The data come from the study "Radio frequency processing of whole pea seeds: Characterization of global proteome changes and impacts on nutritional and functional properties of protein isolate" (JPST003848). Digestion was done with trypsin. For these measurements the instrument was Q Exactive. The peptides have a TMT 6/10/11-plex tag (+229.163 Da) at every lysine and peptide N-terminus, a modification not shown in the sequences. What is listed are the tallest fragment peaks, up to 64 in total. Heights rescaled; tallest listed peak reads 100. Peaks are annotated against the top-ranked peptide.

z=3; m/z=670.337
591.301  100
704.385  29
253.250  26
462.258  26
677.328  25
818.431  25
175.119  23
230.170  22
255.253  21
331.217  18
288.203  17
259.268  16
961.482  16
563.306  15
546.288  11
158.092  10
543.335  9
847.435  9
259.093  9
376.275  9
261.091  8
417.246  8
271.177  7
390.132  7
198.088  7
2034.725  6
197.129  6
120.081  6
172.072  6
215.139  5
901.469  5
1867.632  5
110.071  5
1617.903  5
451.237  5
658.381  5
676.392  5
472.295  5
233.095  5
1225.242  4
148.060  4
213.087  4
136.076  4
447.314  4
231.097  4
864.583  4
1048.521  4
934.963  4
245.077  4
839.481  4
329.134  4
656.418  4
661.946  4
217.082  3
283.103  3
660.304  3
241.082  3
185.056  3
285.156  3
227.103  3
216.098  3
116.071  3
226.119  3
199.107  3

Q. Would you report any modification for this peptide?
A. The answer is no.

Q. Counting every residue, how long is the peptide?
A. A total of 15 residues.

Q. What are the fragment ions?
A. 175.119 [y1+] | 288.203 [y2+] | 417.246 [y3+] | 546.288 [y4+] | 677.328 [y5+] | 847.435 [y7+] | 961.482 [y8+] | 331.217 [b1+] | 462.258 [b2+] | 591.301 [b3+] | 704.385 [b4+] | 818.431 [b5+] | 1048.521 [b7+] | 158.092 [y1-NH3+] | 271.177 [y2-NH3+] | 660.304 [y5-NH3+] | 901.469 [b6-H2O+] | 563.306 [a3+] | 676.392 [a4+] | 172.072 [int NG] | 198.088 [int NT-H2O] | 213.087 [int TE-H2O] | 216.098 [int NT] | 231.097 [int TE] | 233.095 [int ME-CO] | 241.082 [int EE-H2O] | 259.093 [int EE] | 261.091 [int ME] | 285.156 [int NGI] | 390.132 [int MEE] | 230.170 [cleaved tag]

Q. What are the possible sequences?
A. TMEINTENGIMEELR
Confidence in the match: confident